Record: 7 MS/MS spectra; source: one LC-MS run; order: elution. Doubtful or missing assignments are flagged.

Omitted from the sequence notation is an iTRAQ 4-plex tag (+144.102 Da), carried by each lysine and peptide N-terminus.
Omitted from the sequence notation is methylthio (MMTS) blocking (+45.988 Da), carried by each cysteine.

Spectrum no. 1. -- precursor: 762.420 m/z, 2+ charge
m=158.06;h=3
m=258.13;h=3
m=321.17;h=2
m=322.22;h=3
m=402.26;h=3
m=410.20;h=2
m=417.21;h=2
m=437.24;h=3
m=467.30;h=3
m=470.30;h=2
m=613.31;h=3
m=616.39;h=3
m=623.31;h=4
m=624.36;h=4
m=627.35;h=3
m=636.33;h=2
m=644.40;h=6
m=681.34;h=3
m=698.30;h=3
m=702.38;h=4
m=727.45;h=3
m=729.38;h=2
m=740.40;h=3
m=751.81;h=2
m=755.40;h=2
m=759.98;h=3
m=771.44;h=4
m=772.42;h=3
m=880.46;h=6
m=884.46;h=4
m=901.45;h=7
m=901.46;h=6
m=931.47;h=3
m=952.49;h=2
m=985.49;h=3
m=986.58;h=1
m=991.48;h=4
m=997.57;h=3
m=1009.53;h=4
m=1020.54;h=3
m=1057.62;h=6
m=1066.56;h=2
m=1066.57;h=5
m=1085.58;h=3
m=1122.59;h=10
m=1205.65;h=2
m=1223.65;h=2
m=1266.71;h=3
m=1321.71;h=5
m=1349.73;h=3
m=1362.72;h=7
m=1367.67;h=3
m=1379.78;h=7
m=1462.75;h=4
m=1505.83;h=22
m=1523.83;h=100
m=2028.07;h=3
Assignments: 880.46 [y7], 1122.59 [y9], 402.26 [b2], 644.40 [b4], 1349.73 [b10], 991.48 [y8-H2O], 884.46 [b6-NH3], 997.57 [b7-NH3], 616.39 [a4]
Interpretation: TRLEQEIATYR (prob. 0.25)

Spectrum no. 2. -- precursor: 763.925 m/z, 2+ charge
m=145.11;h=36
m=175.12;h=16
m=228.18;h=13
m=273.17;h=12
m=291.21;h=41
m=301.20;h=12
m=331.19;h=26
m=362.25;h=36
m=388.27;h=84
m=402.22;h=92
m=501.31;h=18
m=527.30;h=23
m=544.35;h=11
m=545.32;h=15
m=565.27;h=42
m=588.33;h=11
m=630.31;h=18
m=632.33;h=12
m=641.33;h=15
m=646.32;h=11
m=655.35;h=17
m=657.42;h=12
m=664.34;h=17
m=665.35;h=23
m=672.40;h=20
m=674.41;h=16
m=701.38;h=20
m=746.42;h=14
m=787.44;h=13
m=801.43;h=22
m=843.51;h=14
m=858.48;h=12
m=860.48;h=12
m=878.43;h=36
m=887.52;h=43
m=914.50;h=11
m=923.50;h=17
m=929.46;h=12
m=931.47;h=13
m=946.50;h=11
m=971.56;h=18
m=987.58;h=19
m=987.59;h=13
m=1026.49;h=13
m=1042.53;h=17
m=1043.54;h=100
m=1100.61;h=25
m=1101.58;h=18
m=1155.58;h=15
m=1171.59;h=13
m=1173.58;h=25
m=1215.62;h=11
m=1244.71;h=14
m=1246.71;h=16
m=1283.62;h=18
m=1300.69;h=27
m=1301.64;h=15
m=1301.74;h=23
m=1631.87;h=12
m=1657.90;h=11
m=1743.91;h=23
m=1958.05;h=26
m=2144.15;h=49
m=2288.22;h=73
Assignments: 291.21 [y1], 388.27 [y2], 565.27 [b4], 664.34 [b5], 878.43 [b7], 746.42 [y5-NH3], 646.32 [b5-H2O]
Interpretation: GAEYVVDFLPK isolated at M+1 (prob. 0.80)

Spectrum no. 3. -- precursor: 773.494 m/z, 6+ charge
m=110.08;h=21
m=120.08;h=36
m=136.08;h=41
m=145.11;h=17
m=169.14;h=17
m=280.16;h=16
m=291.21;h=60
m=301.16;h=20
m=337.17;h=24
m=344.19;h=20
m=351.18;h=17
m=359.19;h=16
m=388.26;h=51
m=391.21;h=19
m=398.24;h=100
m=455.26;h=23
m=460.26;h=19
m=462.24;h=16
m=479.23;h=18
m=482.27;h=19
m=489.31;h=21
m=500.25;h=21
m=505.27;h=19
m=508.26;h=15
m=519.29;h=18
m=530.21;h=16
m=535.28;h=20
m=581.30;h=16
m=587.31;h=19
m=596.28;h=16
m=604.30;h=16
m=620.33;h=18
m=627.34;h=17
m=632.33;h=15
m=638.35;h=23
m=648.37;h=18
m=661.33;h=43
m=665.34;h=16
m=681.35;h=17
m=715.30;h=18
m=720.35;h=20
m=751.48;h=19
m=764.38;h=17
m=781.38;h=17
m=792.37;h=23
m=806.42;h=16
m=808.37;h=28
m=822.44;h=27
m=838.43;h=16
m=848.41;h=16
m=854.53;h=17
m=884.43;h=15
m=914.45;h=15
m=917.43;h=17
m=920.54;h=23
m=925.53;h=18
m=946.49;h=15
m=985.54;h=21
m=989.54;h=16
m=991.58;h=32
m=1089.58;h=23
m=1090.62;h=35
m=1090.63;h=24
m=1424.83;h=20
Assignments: -
Interpretation: none found

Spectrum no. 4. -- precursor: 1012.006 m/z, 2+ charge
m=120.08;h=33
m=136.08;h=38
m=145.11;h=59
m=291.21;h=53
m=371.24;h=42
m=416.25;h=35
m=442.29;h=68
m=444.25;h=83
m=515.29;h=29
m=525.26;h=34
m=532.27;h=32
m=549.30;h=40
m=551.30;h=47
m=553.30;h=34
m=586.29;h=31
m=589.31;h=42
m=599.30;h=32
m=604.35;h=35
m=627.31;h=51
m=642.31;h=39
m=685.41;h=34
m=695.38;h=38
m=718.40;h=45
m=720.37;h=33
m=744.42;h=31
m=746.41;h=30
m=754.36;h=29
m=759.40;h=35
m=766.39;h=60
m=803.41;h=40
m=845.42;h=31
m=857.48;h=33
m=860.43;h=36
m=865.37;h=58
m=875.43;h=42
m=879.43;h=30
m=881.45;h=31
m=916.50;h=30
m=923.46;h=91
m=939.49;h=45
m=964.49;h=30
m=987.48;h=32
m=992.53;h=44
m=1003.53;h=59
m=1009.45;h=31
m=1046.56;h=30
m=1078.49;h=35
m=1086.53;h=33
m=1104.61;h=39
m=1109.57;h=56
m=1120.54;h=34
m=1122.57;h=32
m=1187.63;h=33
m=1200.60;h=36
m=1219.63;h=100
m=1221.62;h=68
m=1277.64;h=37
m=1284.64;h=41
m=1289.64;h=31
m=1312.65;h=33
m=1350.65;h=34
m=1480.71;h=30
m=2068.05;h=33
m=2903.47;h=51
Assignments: -
Interpretation: unknown

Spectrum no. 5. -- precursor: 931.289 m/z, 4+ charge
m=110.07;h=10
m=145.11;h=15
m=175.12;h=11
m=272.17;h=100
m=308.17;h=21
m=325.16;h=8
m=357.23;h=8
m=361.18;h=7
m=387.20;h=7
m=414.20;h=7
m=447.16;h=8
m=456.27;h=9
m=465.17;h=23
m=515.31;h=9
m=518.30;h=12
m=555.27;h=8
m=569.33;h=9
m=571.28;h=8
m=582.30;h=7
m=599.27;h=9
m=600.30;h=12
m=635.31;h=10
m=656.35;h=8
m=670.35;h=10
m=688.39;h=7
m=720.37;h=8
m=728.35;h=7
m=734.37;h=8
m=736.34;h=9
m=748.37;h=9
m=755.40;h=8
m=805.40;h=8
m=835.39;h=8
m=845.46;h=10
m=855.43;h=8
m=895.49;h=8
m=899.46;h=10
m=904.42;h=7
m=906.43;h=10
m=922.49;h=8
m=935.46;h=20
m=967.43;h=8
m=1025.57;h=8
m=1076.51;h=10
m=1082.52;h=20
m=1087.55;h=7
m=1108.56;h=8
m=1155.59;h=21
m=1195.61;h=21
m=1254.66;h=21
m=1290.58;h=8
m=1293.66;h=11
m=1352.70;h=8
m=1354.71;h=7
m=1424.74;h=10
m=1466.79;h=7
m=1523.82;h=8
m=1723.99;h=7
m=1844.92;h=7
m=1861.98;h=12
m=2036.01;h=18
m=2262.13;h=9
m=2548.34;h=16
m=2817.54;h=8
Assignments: -
Interpretation: no peptide assigned

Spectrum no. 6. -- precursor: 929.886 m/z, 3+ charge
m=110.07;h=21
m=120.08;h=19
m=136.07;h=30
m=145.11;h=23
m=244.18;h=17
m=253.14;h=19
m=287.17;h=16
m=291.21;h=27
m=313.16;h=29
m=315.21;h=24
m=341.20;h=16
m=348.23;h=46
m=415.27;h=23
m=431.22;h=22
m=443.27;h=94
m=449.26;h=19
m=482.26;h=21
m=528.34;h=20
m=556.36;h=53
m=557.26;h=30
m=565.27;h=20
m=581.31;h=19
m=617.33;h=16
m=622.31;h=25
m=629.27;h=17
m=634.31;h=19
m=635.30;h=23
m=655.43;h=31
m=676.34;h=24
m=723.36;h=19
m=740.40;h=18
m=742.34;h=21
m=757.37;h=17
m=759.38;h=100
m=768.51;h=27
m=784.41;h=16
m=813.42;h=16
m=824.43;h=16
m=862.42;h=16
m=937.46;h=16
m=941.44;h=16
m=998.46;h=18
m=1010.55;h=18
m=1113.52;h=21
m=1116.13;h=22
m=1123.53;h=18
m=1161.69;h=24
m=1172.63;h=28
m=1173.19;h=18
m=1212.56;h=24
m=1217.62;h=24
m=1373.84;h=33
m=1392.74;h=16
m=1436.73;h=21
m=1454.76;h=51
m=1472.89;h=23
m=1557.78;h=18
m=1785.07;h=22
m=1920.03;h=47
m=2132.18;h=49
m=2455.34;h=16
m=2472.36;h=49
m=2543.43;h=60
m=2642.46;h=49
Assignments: -
Interpretation: no peptide assigned

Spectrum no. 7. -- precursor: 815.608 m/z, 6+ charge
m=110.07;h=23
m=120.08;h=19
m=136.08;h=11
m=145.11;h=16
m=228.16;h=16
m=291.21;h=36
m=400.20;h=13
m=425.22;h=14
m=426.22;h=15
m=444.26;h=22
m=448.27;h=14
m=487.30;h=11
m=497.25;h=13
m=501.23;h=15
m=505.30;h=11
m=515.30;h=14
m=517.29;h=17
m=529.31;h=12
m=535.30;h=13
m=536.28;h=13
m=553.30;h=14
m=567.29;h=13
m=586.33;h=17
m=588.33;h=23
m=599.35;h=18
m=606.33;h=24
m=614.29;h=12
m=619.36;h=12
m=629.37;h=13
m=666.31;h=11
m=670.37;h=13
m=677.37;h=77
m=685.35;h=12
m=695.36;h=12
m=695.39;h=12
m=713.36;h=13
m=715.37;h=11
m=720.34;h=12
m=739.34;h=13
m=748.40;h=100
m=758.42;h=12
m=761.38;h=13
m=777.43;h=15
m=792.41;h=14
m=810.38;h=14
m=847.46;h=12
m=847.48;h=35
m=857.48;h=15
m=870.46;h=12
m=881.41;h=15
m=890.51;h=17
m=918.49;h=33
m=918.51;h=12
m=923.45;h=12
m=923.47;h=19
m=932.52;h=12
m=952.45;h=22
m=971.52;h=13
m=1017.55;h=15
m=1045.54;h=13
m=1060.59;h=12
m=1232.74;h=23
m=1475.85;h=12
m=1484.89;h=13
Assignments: -
Interpretation: none found

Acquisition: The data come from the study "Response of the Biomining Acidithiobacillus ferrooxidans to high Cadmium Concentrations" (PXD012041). Species of origin: Acidithiobacillus ferrooxidans ATCC 53993. Cells washed, sonicated; proteins precipitated, reduced (TCEP), alkylated (MMTS), trypsin-digested, iTRAQ 4-plex labelled (114 control, 115 adapted 100 mM CdSO4, 116 75 mM CdSO4 shock), pooled; nanoLC C18 250 min gradient, TripleTOF 5600 IDA. Experimental condition: strain: ATCC 53993; material: cells; itraq mix: control (114), adapted to 100 mM CdSO4 (115), 60 min shock in 75 mM CdSO4 (116). Proteolysis was carried out with trypsin. The spectra were recorded on TripleTOF 5600.